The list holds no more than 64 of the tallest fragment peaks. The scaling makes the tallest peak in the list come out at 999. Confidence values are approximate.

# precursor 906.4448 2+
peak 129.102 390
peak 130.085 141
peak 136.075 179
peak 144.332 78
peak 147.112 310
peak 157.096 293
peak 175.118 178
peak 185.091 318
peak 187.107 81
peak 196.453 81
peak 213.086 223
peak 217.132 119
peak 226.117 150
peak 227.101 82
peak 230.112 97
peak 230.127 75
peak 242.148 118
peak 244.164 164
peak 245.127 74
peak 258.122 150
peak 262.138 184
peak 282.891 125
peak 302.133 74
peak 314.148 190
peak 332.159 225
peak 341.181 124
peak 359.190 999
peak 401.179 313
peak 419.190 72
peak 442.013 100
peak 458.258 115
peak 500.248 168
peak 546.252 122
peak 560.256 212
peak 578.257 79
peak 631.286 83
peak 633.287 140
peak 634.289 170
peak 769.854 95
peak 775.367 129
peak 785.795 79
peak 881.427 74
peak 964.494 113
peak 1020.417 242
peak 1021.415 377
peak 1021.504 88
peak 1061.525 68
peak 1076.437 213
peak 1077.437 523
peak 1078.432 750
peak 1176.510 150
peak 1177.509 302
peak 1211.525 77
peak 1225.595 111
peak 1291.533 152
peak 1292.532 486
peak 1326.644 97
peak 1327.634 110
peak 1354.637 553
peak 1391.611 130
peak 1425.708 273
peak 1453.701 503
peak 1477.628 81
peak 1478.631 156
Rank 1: SVGYRPDFVGFEVPDK 90%
Intensity explained: 35%
Cleavages seen: 8 of 15
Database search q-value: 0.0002
Organism: Sparus aurata
Residues whose order the peaks leave open: S1-V2, G3-D7, F8-V9, G10-F11
Ion assignments:
| m/z | ion |
|---|---|
| 147.112 | y1 |
| 262.138 | y2 |
| 359.190 | y3 |
| 458.258 | y4 |
| 187.107 | b2 |
| 775.367 | b7 |
| 1021.504 | b9 |
| 1225.595 | b11 |
| 1354.637 | b12 |
| 1453.701 | b13 |
| 129.102 | y1-18 |
| 130.085 | y1-17 |
| 341.181 | y3-18 |
| 226.117 | b3-18 |
| 1326.644 | a12 |
| 1425.708 | a13 |
| 419.190 | internal DFVG |
| 136.075 | Y immonium |

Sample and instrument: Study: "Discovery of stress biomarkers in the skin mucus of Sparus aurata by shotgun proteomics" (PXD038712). The sample was taken from Sparus aurata. Conditions of this sample: material: skin mucus; treatment: repeated net-handling. The digest was prepared with trypsin. Instrument = Q Exactive.